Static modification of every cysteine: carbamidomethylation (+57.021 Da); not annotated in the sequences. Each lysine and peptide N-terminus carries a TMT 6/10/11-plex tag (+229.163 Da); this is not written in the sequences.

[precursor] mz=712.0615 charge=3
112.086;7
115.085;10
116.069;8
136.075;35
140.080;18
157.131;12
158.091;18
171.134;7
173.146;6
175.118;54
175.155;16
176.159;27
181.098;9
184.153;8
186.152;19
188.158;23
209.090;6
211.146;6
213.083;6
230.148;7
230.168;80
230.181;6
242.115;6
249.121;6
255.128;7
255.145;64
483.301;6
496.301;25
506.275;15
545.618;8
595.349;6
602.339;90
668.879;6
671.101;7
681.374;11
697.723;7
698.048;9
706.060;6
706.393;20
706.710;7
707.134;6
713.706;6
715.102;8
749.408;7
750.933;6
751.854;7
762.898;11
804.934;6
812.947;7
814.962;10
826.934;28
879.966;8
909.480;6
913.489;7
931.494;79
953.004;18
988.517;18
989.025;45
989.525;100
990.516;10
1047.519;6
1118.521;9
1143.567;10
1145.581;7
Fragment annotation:
602.339 b6^2
230.168 intact tag
931.494 y8
255.145 y2-NH3
175.118 y1
136.075 imm. Y
826.934 b10^2
496.301 b4^2
158.091 y1-NH3
506.275 b2
762.898 b9^2
681.374 b8^2
1143.567 y10
112.086 imm. R-NH3
913.489 y8-H2O
706.060 parent-H2O^3
Peptide: FEQKPDGTYQPLPR - 99%
Theoretical neutral mass: 2133.1624 Da
Protein match: Uncharacterized protein (HaLaN_30742, A0A6A0AFJ0)
Stretches of unproven order: F1-E2, Q3-K4, P5-D6, G7-T8, P11-P13

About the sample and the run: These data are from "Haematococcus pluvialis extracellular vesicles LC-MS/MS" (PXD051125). Conditions of this sample: organism: Haematococcus pluvialis; material: extracellular vesicles from culture medium; treatment: high light (350 µmol/m2/s) and sodium acetate (45 mM) stress; extract: exosome protein extraction kit, tryptic peptides; method: TMT labelling, HPLC fractionation, LC-MS/MS. Cleavage enzyme: trypsin.